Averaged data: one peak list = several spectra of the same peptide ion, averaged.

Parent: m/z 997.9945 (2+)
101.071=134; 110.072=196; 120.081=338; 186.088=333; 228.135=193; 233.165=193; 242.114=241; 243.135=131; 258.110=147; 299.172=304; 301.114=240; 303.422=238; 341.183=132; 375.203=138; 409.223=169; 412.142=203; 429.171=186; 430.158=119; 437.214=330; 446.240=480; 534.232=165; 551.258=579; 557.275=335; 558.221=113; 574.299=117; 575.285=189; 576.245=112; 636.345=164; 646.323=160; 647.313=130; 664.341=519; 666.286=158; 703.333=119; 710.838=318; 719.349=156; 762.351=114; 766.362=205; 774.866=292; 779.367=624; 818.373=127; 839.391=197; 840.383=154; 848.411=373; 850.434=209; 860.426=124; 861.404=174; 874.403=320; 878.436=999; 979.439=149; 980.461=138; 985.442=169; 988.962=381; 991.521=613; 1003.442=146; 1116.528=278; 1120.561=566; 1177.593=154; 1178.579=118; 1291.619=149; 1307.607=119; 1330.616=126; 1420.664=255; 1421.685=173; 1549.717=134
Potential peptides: {"[Acetyl]-AQVYALNTSDGTVAWQTK": 0.50, "AQVYALNTSDGTVAWQTK[Acetyl]": 0.10, "anything else": 0.40}
Explained peaks, taking the likeliest candidate:
988.962  p-H2O++
557.275  b5-H2O
710.838  y13++
1420.664  y13
242.114  b2
575.285  b5
1421.685  y13 isotope
101.071  imm. Q
341.183  b3
1307.607  y12

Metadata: The sample under study is from Escherichia coli. For these spectra the fragmentation method was HCD.